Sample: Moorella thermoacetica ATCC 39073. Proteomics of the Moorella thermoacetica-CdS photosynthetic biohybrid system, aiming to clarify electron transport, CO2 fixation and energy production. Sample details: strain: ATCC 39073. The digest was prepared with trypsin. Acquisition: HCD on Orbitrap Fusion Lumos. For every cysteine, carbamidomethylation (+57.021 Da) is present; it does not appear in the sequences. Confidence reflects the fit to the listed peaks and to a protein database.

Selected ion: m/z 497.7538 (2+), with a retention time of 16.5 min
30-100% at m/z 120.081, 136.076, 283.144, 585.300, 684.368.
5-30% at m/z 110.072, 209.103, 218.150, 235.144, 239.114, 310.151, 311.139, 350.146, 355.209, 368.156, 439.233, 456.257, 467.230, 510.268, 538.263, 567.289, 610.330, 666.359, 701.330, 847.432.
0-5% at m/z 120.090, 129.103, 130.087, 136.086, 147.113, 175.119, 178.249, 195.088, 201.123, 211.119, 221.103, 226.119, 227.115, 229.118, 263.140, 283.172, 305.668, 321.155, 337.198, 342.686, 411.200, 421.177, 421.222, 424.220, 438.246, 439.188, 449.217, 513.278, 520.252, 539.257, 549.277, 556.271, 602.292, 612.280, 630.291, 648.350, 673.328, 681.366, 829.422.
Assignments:
147.113  y1
218.150  y2
355.209  y3
456.257  y4
585.300  y5
684.368  y6
342.686  y6^2
847.432  y7
424.220  y7^2
311.139  b2
129.103  y1-H2O
130.087  y1-NH3
201.123  y2-NH3
337.198  y3-H2O
438.246  y4-H2O
439.233  y4-NH3
567.289  y5-H2O
666.359  y6-H2O
829.422  y7-H2O
283.144  a2
209.103  internal HA
211.119  internal TH-CO
221.103  internal TH-H2O
229.118  internal VE
235.144  internal YV-CO
239.114  internal TH
263.140  internal YV
310.151  internal THA
350.146  internal ETH-H2O
368.156  internal ETH
110.072  immonium H
120.081  immonium F
136.076  immonium Y
Possible sequences: {"FYVETHAK": "99%"}
Modifications: none | Elemental formula: C47H67N11O13 | Mass error: +1.1 ppm | Cleavages seen: 7 of 7 | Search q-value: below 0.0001